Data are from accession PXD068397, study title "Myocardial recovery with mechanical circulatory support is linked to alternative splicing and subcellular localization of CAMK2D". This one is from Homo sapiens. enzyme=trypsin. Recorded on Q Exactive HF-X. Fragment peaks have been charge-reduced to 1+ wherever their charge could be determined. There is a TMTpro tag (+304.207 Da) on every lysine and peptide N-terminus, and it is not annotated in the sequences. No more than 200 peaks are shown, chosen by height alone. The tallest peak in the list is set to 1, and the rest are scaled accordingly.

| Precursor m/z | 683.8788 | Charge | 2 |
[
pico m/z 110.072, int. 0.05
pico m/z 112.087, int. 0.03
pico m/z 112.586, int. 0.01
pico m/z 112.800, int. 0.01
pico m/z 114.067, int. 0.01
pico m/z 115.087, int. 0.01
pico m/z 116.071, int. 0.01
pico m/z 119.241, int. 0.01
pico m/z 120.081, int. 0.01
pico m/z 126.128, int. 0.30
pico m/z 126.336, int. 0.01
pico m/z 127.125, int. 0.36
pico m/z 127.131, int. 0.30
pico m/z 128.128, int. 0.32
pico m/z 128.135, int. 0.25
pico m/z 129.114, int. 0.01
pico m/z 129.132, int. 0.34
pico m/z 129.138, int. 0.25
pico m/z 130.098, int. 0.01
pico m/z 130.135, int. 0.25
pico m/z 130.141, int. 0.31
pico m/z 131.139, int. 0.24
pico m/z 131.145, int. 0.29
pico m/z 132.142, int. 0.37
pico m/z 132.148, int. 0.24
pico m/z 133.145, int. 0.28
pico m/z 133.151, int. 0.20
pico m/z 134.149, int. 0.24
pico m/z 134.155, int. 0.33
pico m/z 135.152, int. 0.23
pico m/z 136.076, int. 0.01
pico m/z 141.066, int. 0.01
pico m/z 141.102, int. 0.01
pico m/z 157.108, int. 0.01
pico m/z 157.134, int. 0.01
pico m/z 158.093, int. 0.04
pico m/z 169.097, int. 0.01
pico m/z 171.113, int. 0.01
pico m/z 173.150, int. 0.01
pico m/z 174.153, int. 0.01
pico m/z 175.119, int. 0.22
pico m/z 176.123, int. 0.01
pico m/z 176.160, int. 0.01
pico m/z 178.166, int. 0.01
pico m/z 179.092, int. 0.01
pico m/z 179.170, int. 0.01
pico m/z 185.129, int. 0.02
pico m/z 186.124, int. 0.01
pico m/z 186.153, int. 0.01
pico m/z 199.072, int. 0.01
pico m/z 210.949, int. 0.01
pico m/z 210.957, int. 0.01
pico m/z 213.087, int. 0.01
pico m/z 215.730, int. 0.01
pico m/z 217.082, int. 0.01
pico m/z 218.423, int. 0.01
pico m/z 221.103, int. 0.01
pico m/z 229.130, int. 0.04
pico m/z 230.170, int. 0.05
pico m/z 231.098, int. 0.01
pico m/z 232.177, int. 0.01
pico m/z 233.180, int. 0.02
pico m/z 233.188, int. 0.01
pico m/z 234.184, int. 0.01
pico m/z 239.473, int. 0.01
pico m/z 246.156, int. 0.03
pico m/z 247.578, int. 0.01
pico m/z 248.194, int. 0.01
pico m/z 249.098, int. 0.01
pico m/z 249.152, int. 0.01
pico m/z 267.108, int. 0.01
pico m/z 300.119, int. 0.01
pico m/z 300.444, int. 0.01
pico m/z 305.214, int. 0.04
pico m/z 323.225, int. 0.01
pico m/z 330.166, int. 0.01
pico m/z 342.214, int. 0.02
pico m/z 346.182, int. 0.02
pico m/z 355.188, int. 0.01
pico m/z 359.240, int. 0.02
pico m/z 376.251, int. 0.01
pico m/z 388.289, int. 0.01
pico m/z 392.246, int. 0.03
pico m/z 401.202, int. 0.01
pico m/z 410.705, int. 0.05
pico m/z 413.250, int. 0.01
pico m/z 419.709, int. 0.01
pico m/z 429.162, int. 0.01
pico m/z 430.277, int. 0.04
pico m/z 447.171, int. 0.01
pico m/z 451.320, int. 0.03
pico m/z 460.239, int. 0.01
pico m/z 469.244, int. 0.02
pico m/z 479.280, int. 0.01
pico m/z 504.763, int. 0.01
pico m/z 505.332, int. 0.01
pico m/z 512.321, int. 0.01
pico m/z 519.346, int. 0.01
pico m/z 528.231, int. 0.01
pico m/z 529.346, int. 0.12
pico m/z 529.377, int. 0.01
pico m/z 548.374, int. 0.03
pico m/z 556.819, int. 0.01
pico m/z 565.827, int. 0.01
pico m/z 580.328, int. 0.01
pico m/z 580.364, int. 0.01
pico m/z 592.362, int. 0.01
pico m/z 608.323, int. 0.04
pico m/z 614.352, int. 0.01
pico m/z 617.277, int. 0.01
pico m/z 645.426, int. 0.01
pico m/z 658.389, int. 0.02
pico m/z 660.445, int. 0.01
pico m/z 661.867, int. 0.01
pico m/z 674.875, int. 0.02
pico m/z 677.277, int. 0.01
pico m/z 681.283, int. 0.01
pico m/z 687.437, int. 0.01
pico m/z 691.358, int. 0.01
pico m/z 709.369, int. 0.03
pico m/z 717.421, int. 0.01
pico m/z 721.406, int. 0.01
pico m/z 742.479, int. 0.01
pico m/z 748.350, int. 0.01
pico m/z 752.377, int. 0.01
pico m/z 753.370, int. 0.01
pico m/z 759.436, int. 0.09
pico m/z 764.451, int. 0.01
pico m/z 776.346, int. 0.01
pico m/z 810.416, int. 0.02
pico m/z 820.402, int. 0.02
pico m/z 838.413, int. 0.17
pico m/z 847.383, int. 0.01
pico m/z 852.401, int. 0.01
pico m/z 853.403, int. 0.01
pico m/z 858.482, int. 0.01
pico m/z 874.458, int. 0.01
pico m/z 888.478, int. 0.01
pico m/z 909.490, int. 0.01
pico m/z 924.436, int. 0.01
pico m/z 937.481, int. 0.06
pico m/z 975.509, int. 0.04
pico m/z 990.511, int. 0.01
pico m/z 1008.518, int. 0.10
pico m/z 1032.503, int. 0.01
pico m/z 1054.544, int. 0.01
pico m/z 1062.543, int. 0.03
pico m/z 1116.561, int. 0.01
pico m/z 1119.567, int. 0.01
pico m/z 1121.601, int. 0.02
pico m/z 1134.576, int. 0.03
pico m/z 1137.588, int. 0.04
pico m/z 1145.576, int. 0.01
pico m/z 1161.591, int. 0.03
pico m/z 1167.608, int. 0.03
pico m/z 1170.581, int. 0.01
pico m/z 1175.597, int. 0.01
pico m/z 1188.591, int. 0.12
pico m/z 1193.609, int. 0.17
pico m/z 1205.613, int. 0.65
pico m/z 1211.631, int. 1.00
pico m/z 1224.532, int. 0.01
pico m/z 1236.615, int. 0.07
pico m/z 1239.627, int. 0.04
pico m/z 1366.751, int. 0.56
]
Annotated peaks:
y1 +R	175.119
y2 +A	246.156
y3 +L	359.240
y4 +A	430.277
y5 +V	529.346
y6 +E	658.389
y7 +T	759.436
y8 +E	888.478
y9 +S	975.509
b1 +S	392.246
b2 +S	479.280
b3 +E	608.323
b4 +T	709.369
b5 +E	838.413
b6 +V	937.481
b7 +A	1008.518
b8 +L	1121.601
y1-H2O	157.108
y1-NH3	158.093
y2-NH3	229.130
y3-NH3	342.214
y4-NH3	413.250
y5-NH3	512.321
b4-H2O	691.358
b5-H2O	820.402
b7-H2O	990.511
a3	580.328
a5	810.416
a6	909.490
precursor-H2O++	674.875
precursor	1366.751
TEV internal	330.166
TEVA internal	401.202
SETE internal	447.171
Imm-R-NH3	112.087
Imm-R	129.114
intact tag	305.214
reporter ion	126.128
reporter ion	127.125
reporter ion	127.131
reporter ion	128.128
reporter ion	128.135
reporter ion	129.132
reporter ion	129.138
reporter ion	130.135
reporter ion	130.141
reporter ion	131.139
reporter ion	131.145
reporter ion	132.142
reporter ion	132.148
reporter ion	133.145
reporter ion	133.151
reporter ion	134.149
reporter ion	134.155
reporter ion	135.152
y1 isotope	176.123
ID: SSETEVALAR, 99%
Modifications: only the fixed ones; Elemental formula: C51[13C]7H100N14[15N]2O21; Monoisotopic mass: 1365.7424 Da; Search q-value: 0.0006; Neutral mass: 1365.743 Da; Residues the ladder does not order: none